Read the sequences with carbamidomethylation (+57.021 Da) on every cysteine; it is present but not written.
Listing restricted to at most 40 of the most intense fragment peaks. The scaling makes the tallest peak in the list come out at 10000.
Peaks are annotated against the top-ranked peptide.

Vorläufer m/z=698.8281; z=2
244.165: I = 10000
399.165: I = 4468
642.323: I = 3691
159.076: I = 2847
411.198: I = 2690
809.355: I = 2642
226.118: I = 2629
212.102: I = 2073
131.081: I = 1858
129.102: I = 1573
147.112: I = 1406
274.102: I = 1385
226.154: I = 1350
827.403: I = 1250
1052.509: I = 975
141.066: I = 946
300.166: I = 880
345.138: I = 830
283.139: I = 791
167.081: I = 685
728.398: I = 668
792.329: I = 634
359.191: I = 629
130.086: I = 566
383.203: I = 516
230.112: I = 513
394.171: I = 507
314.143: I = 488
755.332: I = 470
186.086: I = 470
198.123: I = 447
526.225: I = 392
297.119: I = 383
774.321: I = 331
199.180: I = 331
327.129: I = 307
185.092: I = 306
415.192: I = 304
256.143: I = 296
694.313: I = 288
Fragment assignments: y1 +K (147.112), y2 +P (244.165), y3 +D (359.191), y5 +PW (642.323), y7 +GQ (827.403), y9 +PQ (1052.509), b2 +AS (159.076), b3 +A (230.112), b4 +D (345.138), b8 (755.332), y1-H2O (129.102), y1-NH3 (130.086), y2-H2O (226.154), b2-H2O (141.066), b3-H2O (212.102), b4-H2O (327.129), a2 (131.081), int(QG) (186.086), int(PQ-CO) (198.123), int(PQ) (226.118), int(SAD) (274.102), int(PQG) (283.139), int(QGQ) (314.143), int(PWD) (399.165), int(PQGQ) (411.198)
Call: ASADPQGQPWDPK
ID confidence: high, 99%
Modifications: none
Formula: C61H89N17O21
Mass error: -0.2 ppm
Matched intensity: 83%
Neutral mass: 1395.642 Da

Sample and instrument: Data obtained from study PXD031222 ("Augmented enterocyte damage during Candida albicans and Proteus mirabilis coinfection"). Organisms in this study: Candida albicans and Proteus mirabilis HI4320. Protease used: trypsin. Instrument = Q Exactive HF.